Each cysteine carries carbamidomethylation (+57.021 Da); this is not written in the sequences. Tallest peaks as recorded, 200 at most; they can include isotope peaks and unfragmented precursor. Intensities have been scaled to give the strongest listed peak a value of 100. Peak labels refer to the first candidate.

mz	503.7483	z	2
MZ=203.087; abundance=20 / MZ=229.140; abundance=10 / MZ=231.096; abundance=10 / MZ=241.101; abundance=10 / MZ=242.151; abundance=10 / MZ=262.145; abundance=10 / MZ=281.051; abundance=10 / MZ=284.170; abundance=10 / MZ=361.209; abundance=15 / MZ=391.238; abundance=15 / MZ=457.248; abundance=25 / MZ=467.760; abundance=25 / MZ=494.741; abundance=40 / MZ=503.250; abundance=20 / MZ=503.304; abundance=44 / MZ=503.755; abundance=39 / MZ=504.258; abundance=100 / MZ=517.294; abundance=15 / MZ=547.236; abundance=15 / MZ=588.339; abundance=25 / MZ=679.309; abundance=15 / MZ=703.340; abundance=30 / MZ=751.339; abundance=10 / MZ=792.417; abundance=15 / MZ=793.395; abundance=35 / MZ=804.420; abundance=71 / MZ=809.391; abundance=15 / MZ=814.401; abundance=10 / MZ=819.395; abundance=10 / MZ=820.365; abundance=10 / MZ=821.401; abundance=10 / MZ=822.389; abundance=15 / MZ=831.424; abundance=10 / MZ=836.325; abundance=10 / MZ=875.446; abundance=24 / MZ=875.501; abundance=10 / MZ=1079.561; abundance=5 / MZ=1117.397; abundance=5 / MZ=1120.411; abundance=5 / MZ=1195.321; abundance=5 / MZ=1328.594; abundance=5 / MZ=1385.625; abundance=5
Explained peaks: 262.15 -> y2; 361.21 -> y3; 517.29 -> y5; 588.34 -> y6; 804.42 -> y8; 875.45 -> y9; 203.09 -> b2; 494.74 -> p-18(2+)
First choice: MATDAGVVDK 99%
Modified residues: none; Elemental formula: C41H71N11O16S; Monoisotopic mass: 1005.4801 Da; Share of listed intensity explained: 28%; Bonds covered: 6 of 9; Precursor neutral mass: 1005.482 Da; Order not fixed by the main ion series: T3-D4, G6-V7, D9-K10

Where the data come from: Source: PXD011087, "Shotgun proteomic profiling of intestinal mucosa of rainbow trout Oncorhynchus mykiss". The sample under study is from Oncorhynchus mykiss. The proteins were cleaved with trypsin. These spectra were measured on TripleTOF 5600.